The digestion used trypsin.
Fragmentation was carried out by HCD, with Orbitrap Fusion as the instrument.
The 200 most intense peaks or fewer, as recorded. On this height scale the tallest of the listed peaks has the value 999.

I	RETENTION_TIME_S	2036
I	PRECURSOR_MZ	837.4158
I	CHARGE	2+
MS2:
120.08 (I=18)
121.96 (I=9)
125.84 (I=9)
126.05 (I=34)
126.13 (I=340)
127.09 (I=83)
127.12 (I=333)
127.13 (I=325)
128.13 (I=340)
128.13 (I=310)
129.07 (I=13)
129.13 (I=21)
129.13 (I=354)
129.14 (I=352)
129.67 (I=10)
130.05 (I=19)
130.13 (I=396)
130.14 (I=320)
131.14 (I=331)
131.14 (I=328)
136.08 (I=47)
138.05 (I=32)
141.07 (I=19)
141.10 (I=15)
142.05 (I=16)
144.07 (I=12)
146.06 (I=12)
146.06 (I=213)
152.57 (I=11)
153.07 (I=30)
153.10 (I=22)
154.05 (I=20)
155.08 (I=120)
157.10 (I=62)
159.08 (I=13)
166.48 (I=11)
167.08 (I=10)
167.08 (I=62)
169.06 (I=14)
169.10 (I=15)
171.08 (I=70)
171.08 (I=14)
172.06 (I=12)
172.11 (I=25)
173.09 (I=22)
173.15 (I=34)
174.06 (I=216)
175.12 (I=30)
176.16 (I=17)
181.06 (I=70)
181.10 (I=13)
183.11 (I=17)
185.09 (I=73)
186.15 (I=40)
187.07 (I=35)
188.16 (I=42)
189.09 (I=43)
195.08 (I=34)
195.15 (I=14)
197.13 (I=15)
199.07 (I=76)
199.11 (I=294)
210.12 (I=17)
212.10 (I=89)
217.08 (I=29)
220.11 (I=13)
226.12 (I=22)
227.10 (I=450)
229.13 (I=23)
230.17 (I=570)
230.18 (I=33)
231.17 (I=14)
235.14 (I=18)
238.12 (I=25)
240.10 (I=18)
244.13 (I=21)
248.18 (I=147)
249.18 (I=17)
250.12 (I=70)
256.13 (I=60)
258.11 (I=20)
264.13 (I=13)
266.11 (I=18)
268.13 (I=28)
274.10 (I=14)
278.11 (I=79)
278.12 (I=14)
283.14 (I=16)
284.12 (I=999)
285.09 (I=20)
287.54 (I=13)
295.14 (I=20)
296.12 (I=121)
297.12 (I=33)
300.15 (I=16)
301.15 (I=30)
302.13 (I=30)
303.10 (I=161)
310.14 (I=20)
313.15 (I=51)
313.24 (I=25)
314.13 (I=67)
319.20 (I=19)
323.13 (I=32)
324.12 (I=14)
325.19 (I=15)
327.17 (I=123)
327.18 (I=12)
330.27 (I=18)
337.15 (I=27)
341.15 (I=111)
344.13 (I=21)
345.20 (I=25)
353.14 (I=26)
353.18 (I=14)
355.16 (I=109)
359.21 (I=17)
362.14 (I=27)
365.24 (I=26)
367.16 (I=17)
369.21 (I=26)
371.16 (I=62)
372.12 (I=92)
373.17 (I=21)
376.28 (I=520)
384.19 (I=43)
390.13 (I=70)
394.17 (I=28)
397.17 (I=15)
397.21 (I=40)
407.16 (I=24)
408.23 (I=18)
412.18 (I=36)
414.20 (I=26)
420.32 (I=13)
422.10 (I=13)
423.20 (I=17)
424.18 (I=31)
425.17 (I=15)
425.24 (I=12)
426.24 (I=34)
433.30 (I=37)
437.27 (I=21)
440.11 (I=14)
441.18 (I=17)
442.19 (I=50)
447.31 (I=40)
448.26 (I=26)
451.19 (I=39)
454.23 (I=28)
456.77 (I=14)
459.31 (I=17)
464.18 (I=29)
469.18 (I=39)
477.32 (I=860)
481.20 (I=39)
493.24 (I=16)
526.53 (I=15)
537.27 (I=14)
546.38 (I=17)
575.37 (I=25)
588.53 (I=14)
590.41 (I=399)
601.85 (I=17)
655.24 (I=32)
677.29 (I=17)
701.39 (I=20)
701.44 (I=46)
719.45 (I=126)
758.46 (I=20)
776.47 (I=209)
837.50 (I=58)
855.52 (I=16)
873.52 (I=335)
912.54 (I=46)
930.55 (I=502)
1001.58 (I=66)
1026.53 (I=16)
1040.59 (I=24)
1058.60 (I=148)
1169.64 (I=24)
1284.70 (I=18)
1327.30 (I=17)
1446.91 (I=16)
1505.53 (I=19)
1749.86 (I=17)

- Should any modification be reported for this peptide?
  Affirmative: acetylation on the N-terminus and a TMT 6/10/11-plex tag on K14.

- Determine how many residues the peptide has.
  The peptide has 14 residues.

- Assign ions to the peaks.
  376.28 is y1+ +K(+229.16); 477.32 is y2+ +T; 590.41 is y3+ +I; 719.45 is y4+ +E; 776.47 is y5+ +G; 873.52 is y6+ +P; 930.55 is y7+ +G; 1001.58 is y8+ +A; 1058.60 is y9+ +G; 1284.70 is y11+ +PE; 174.06 is b1+ +(+42.01)-M; 303.10 is b2+ +E; 390.13 is b3+ +S; 459.31 is y2-H2O+; 701.44 is y4-H2O+; 758.46 is y5-H2O+; 855.52 is y6-H2O+; 912.54 is y7-H2O+; 456.77 is y7-H2O++; 1040.59 is y9-H2O+; 1169.64 is y10-H2O+; 285.09 is b2-H2O+; 372.12 is b3-H2O+; 469.18 is b4-H2O+; 655.24 is b6-H2O+; 146.06 is a1+; 362.14 is a3+; 127.09 is int GP-CO; 129.07 is int GA; 155.08 is int GP; 157.10 is int SP-CO; 159.08 is int EG-CO; 167.08 is int SP-H2O; 169.06 is int EG-H2O; 185.09 is int SP; 187.07 is int EG; 189.09 is int ES-CO; 199.07 is int ES-H2O; 199.11 is int PE-CO; 212.10 is int GPG; 217.08 is int ES; 226.12 is int AGP; 227.10 is int PE; 240.10 is int EGA-H2O; 258.11 is int EGA; 266.11 is int PEG-H2O; 283.14 is int GAGP; 284.12 is int PEG; 296.12 is int ESP-H2O; 300.15 is int GEI; 314.13 is int ESP; 341.15 is int GPGE; 355.16 is int PEGA; 371.16 is int SPEG; 397.21 is int PGEI; 412.18 is int PEGAG; 230.17 is whole tag; 126.13 is tag reporter; 127.12 is tag reporter; 127.13 is tag reporter; 128.13 is tag reporter; 128.13 is tag reporter; 129.13 is tag reporter; 129.13 is tag reporter; 129.14 is tag reporter; 130.13 is tag reporter; 130.14 is tag reporter; 131.14 is tag reporter; 131.14 is tag reporter; 231.17 is whole tag isotope

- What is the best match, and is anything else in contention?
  {"(+42.01)-MESPEGAGPGEITK(+229.16)": 0.99}

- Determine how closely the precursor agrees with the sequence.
  The expected m/z is 837.4163, making the error -0.6 ppm.

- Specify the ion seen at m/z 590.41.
  m/z 590.41 represents y3+, namely the last 3 residues (ITK), charge 1+.

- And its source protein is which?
  Dysbindin domain-containing protein 1 (Dbndd1, Q5M831), residues 1 to 14; number of other genes with the same peptide: 1.